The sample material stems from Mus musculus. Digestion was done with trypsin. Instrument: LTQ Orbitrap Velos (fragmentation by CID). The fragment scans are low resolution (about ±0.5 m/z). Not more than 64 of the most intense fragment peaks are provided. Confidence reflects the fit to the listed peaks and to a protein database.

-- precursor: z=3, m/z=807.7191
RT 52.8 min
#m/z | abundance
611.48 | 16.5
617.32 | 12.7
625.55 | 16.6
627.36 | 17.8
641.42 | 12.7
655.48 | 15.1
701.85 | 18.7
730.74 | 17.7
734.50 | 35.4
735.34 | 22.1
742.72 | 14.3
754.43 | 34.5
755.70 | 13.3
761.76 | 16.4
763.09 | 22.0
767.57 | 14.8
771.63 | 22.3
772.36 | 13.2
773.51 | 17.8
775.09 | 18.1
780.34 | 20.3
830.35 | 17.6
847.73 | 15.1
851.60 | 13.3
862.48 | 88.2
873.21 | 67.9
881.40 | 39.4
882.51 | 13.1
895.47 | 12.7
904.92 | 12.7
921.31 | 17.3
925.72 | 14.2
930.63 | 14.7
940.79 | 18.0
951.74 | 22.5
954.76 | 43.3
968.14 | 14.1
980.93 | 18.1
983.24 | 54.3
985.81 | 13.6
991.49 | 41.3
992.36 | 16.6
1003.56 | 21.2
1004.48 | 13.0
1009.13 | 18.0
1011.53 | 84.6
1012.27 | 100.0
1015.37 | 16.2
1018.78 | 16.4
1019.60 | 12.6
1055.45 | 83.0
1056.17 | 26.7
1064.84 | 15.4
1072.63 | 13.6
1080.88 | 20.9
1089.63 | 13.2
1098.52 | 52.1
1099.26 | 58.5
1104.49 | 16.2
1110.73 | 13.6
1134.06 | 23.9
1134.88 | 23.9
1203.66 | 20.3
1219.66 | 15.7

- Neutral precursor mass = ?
  Take the m/z, subtract 1.00728, multiply what remains by 3, and you get 2420.135 Da.

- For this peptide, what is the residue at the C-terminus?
  Arginine, written R.

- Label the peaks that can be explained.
  m/z 734.50: y6
m/z 881.40: y7
m/z 873.21: y15++
m/z 954.76: y16++
m/z 983.24: y17++
m/z 1011.53: y18++
m/z 1055.45: y19++
m/z 1098.52: y20++
m/z 1134.06: y21++
m/z 991.49: b11
m/z 1104.49: b12
m/z 1219.66: b13
m/z 882.51: y7 isotope
m/z 992.36: b11 isotope

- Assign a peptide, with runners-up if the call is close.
  GPASSGGYSVQLDALHFPAFEDR
Confidence: 99%

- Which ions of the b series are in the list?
  b11, b12 and b13.